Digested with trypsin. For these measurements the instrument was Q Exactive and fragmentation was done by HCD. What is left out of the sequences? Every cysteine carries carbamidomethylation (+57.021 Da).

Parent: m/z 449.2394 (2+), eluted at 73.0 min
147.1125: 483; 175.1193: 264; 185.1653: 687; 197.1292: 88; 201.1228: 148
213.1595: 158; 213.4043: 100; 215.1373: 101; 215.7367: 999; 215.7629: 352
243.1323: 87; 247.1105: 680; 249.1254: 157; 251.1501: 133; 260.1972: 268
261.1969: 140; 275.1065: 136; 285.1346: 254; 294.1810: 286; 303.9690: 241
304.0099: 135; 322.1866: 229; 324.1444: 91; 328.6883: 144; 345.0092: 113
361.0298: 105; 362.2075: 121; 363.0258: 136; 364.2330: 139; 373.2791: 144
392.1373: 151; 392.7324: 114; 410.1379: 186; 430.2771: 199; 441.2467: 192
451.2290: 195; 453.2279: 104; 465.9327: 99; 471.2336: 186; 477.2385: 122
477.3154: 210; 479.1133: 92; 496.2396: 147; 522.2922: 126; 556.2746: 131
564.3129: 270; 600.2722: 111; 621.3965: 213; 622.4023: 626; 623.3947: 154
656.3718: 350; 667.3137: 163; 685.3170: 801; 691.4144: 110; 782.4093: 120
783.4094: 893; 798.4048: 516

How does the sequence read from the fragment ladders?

Precursor at m/z 449.2394 and 2+, hence neutral mass 896.464 Da.

The y series is read from the C-terminus and starts from water plus a proton (19.018):
y1 147.1125: +128.0947 = K
y2 294.1810: +147.0685 = F
y3 441.2467: +147.0657 = F
y4 556.2746: +115.0279 = D
y5 685.3170: +129.0424 = E
y6 798.4048: +113.0878 = L/I
From the end of the y ladder to the whole peptide (MH+): 99.07 = V

The peptide comes out as VLEDFFK, calculated mass 896.464 Da. Telling L from I takes more than these masses.

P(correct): 0.99
Peaks accounted for: 147.1125 y1; 294.1810 y2; 441.2467 y3; 556.2746 y4; 685.3170 y5; 798.4048 y6; 213.1595 b2; 667.3137 y5-18; 185.1653 a2